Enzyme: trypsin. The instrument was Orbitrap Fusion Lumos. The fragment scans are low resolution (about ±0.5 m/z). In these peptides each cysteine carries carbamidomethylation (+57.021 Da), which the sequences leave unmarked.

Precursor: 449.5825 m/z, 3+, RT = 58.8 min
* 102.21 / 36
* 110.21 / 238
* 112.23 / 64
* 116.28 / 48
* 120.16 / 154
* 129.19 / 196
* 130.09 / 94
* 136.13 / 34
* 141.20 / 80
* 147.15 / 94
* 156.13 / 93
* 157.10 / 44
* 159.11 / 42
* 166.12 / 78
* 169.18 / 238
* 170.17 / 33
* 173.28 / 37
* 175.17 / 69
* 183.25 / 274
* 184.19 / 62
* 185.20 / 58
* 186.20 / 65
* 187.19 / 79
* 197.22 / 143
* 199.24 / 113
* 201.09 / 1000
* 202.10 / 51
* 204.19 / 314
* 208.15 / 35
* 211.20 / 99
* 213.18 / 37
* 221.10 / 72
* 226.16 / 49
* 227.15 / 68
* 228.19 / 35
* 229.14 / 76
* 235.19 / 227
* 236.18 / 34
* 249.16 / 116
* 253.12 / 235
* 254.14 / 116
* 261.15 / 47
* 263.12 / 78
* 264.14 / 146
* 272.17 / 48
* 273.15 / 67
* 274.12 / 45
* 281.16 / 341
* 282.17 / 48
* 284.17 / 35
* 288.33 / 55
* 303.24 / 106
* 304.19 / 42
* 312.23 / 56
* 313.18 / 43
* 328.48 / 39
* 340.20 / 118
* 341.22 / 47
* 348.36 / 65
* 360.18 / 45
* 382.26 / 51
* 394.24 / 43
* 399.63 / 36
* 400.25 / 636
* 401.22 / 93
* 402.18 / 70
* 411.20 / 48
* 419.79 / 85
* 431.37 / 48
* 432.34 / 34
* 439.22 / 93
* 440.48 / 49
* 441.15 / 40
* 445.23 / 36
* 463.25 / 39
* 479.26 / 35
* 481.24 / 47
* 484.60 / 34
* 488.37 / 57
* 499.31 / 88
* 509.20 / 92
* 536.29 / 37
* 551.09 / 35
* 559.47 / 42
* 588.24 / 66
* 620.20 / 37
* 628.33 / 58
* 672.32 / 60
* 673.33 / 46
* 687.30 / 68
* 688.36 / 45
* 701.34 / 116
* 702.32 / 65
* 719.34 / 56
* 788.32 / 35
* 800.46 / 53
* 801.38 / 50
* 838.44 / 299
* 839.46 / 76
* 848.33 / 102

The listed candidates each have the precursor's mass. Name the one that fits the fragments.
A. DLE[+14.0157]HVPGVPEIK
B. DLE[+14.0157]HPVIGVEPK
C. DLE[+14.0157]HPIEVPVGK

Choose C, DLE[+14.0157]HPIEVPVGK.

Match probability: 85%
Peak annotations:
y1 +K: 147.15
y2 +G: 204.19
y3 +V: 303.24
y4 +P: 400.25
y5 +V: 499.31
y6 +E: 628.33
y8 +PI: 838.44
y8^2+: 419.79
b2 +DL: 229.14
b4 +E[+14.0157]H: 509.20
b6 +PI: 719.34
b7 +E: 848.33
y1-H2O: 129.19
b2-H2O: 211.20
b6-H2O: 701.34
a2: 201.09
imm H: 110.21
y4 iso1: 401.22
b6-H2O iso1: 702.32
y8 iso1: 839.46